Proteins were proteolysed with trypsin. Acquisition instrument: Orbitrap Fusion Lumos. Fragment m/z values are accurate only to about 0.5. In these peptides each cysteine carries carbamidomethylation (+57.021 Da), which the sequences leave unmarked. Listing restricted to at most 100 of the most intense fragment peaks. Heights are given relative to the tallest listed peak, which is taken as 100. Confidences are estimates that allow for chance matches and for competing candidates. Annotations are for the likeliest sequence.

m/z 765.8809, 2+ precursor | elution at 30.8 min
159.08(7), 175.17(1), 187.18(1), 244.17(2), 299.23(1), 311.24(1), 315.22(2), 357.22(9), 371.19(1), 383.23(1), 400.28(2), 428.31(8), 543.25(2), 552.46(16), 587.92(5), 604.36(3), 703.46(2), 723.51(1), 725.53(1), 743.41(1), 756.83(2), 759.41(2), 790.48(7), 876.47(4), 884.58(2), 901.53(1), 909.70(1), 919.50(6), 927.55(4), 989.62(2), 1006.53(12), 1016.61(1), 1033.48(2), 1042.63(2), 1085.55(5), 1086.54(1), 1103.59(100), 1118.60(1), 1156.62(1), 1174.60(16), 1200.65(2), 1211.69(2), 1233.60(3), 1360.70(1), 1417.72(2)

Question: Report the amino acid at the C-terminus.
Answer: Arginine, symbol R.

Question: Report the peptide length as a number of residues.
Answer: 14 residues in total.

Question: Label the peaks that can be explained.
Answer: 159.08 Imm-W, 175.17 y1, 357.22 b3, 400.28 a4, 428.31 b4, 552.46 y10^2+, 587.92 y11^2+, 604.36 y5, 703.46 y6, 790.48 y7, 901.53 y8-18, 919.50 y8, 927.55 b9, 989.62 y9-17, 1006.53 y9, 1085.55 y10-18, 1103.59 y10, 1156.62 y11-18, 1174.60 y11

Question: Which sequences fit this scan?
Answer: LGWAPSESVNESVR
P(correct): 0.99

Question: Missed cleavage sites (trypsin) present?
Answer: No site was missed.

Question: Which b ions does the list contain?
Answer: b3, b4 and b9.

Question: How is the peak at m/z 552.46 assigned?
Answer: The ion at m/z 552.46 is y10^2+, corresponding to the last 10 residues (PSESVNESVR), charge 2+.

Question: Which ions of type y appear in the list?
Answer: y1, y5, y6, y7, y8, y9, y10 and y11.